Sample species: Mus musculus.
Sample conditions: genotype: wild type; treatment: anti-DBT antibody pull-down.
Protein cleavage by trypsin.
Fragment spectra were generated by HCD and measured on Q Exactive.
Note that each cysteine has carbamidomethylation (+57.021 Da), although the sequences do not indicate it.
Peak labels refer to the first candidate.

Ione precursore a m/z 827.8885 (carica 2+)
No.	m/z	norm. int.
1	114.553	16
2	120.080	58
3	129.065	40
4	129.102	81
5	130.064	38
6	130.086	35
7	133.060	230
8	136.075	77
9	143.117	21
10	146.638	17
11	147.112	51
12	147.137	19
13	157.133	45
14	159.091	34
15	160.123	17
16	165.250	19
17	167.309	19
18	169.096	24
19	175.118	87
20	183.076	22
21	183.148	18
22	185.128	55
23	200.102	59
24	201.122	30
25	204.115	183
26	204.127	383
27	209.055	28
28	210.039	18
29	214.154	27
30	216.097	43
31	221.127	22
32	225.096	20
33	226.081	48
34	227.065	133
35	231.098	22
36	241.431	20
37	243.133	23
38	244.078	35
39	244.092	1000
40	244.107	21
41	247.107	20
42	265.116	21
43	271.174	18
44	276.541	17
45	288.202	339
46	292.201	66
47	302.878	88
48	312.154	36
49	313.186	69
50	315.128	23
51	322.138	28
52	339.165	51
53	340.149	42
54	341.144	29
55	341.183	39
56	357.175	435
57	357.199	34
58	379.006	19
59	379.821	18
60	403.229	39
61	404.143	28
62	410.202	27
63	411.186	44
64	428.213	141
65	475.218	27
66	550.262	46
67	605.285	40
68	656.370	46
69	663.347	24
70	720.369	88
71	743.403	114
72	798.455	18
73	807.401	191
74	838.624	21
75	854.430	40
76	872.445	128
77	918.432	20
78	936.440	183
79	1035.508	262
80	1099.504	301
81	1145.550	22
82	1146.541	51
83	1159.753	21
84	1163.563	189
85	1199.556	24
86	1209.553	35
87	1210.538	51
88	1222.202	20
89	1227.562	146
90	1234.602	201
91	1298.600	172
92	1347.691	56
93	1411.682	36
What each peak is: 136.075 -> immonium Y; 157.133 -> internal LA-CO; 175.118 -> y1+; 185.128 -> internal LA; 200.102 -> internal AQ; 216.097 -> a2+; 226.081 -> b2-H2O+; 227.065 -> b2-NH3+; 244.092 -> b2+; 271.174 -> y2-NH3+; 288.202 -> y2+; 313.186 -> internal QLA; 339.165 -> b3-H2O+; 340.149 -> b3-NH3+; 357.175 -> b3+; 403.229 -> y3+; 410.202 -> b4-H2O+; 411.186 -> b4-NH3+; 428.213 -> b4+; 550.262 -> y4+; 605.285 -> y10-H2O++; 656.370 -> y6-CH4SO+; 663.347 -> y5+; 720.369 -> y6+; 743.403 -> y7-CH4SO+; 807.401 -> y7+; 872.445 -> y8-CH4SO+; 918.432 -> y8-H2O+; 936.440 -> y8+; 1035.508 -> y9-CH4SO+; 1099.504 -> y9+; 1163.563 -> y10-CH4SO+; 1209.553 -> y10-H2O+; 1210.538 -> y10-NH3+; 1227.562 -> y10+; 1234.602 -> y11-CH4SO+; 1298.600 -> y11+; 1347.691 -> y12-CH4SO+; 1411.682 -> y12+
Best candidate: DQLAQYESGLM(ox)DLR
Confidence: 0.99
Also possible: -
Modified residues: oxidation on M11 | Elemental formula: C69H111N19O26S | Calculated monoisotopic mass: 1653.7668 Da | Mass error: -2.7 ppm | Cleavages seen: 12 of 13 | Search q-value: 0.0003 | Neutral mass: 1653.762 Da | Residues whose order the peaks leave open: D1-Q2